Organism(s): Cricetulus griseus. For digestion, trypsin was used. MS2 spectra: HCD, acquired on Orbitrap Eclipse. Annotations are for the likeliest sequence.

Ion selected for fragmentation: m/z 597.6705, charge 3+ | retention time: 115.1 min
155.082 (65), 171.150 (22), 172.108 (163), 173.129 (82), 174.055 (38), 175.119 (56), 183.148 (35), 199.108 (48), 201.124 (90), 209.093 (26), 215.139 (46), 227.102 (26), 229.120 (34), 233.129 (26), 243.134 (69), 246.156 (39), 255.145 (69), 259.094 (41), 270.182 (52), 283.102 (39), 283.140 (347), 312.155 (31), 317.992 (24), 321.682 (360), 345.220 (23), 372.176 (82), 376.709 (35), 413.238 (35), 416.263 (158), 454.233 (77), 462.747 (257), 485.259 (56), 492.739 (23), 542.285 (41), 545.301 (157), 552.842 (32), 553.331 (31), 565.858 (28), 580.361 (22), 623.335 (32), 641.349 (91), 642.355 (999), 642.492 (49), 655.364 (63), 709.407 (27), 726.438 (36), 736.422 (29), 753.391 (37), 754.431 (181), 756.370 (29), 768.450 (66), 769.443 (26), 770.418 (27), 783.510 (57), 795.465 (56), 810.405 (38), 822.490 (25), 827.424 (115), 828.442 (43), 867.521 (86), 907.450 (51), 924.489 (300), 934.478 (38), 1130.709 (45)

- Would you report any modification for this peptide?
  No modification to report.

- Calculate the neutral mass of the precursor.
  Mass (neutral) 1789.990 Da, computed as (m/z − 1.00728) × 3.

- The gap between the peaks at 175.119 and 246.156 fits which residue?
  Delta = 71.037; match: alanine (A) (residue mass 71.037).

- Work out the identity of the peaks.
  175.119 is y1, 246.156 is y2, 345.220 is y3, 416.263 is y4, 545.301 is y5, 642.355 is y6, 321.682 is y6++, 770.418 is y7, 827.424 is y8, 924.489 is y9, 462.747 is y9++, 270.182 is b3, 641.349 is b6, 754.431 is b7, 867.521 is b8, 753.391 is y7-NH3, 376.709 is y7-H2O++, 810.405 is y8-NH3, 907.450 is y9-NH3, 454.233 is y9-NH3++, 623.335 is b6-H2O, 736.422 is b7-H2O, 726.438 is a7, 155.082 is int PG, 199.108 is int PE-CO, 209.093 is int PE-H2O, 215.139 is int LE-CO, 227.102 is int PE, 243.134 is int LE, 259.094 is int EE, 283.140 is int PGQ, 372.176 is int LEE, 413.238 is int GLLE, 485.259 is int LLEE

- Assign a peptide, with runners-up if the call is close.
  VGLLEELLPGQPEAVAR
Confidence: near certain
Alternative assignments: none